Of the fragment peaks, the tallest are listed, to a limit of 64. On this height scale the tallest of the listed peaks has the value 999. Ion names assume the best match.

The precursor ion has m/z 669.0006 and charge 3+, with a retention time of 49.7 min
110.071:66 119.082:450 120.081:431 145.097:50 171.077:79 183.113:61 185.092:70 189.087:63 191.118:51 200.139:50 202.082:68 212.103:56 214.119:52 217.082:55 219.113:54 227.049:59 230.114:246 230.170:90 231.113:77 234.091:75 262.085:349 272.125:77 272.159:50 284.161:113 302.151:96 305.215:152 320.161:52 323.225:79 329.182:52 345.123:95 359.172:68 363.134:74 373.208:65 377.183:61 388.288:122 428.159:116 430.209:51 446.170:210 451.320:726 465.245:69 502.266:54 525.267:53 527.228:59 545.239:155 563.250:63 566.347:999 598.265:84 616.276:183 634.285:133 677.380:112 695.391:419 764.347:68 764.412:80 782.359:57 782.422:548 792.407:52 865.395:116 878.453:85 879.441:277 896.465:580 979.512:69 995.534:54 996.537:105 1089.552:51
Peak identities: 120.081 [imm F] | 189.087 [int. SE-CO] | 191.118 [int. AF-CO] | 202.082 [int. NS] | 212.103 [int. TQ-H2O] | 214.119 [int. VN] | 217.082 [int. SE] | 219.113 [int. AF] | 230.114 [int. TQ] | 234.091 [a2] | 262.085 [b2] | 272.159 [int. TVA] | 302.151 [int. AFT-H2O] | 305.215 [whole tag] | 320.161 [int. AFT] | 329.182 [int. TQV] | 345.123 [b3-H2O] | 359.172 [int. FTQ-H2O] | 363.134 [b3] | 373.208 [int. TTVA] | 377.183 [int. FTQ] | 446.170 [b4-H2O] | 451.320 [y1] | 545.239 [b5-H2O] | 563.250 [b5] | 566.347 [y2] | 616.276 [b6-H2O] | 634.285 [b6] | 677.380 [y3-H2O] | 695.391 [y3] | 764.412 [y4-H2O] | 782.422 [y4] | 878.453 [y5-H2O] | 879.441 [y5-NH3] | 896.465 [y5] | 995.534 [y6]
Interpretation: TC(+57.02)TTVAFTQVNSEDK(+304.21)
Chance of being right: 0.99
Mods: carbamidomethylation on C2 and a TMTpro tag on K15 | Chemical formula: C78[13C]7H138N20[15N]2O31S | Monoisotopic mass: 2003.9795 Da | Matched intensity: 74% | Backbone bonds with an ion: 10 of 14 | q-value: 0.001 | Order not shown by the fragments: T1-C2, T4-V5, F7-Q9

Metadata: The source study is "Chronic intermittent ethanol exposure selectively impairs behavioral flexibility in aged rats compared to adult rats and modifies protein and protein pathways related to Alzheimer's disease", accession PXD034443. The sample was obtained from Rattus norvegicus. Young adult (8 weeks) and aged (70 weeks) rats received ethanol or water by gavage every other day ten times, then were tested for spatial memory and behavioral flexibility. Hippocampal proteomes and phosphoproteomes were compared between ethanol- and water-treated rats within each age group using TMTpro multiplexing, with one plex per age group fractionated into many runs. Sample details: material: hippocampus; time: young adult (8 weeks old at start); tmt mix: ethanol gavage and water gavage rats; fraction: 14. Peptides were produced with trypsin as the protease. Spectra were acquired on Q Exactive HF.